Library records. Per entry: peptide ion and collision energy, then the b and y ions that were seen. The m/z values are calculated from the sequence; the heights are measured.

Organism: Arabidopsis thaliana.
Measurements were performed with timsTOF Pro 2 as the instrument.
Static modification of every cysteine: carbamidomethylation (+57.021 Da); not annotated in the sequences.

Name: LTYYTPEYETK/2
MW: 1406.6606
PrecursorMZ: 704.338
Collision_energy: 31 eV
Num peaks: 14
215.139 72 b(2)+
248.160 81 y(2)+
377.203 7 y(3)+
378.202 92 b(3)+
540.266 66 y(4)+
541.266 79 b(4)+
642.313 45 b(5)+
766.362 100 y(6)+
867.409 71 y(7)+
868.409 77 b(7)+
1030.473 67 y(8)+
1031.472 70 b(8)+
1193.536 43 y(9)+
1294.584 33 y(10)+

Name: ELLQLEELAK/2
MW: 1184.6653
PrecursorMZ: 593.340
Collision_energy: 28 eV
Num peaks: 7
484.277 79 b(4)+
589.319 40 y(5)+
702.403 43 y(6)+
726.403 42 b(6)+
830.462 100 y(7)+
943.546 49 y(8)+
1039.567 54 b(9)+

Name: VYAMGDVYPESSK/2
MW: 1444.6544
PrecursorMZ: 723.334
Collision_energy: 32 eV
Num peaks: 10
263.139 100 b(2)+
547.272 50 y(5)+
637.265 70 b(6)+
710.336 87 y(6)+
809.404 60 y(7)+
924.431 24 y(8)+
981.452 65 y(9)+
1112.493 56 y(10)+
1183.530 36 y(11)+
1346.593 26 y(12)+

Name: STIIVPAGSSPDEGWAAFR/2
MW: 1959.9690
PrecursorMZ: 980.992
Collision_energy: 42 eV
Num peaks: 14
302.171 45 b(3)+
322.187 61 y(2)+
415.255 100 b(4)+
464.262 57 y(4)+
514.324 56 b(5)+
682.413 41 b(7)+
826.467 38 b(9)+
836.405 54 y(7)+
913.499 30 b(10)+
1135.517 87 y(10)+
1222.549 6 y(11)+
1279.570 50 y(12)+
1447.660 39 y(14)+
1546.729 21 y(15)+

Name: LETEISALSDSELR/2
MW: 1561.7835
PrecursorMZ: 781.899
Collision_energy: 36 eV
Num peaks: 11
344.182 100 b(3)+
473.224 99 b(4)+
586.308 82 b(5)+
619.305 83 y(5)+
744.377 51 b(7)+
819.421 59 y(7)+
857.461 22 b(8)+
890.458 91 y(8)+
977.490 73 y(9)+
1090.574 82 y(10)+
1219.616 60 y(11)+

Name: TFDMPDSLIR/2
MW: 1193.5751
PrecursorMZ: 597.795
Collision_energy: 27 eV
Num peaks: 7
288.203 64 y(2)+
364.150 100 b(3)+
488.319 43 y(4)+
495.191 51 b(4)+
700.399 81 y(6)+
831.439 37 y(7)+
946.466 43 y(8)+

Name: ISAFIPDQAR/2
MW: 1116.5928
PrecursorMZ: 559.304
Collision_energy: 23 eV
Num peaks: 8
374.215 86 y(3)+
419.229 44 b(4)+
532.313 67 b(5)+
586.294 100 y(5)+
699.378 45 y(6)+
846.447 29 y(7)+
917.484 56 y(8)+
1004.516 61 y(9)+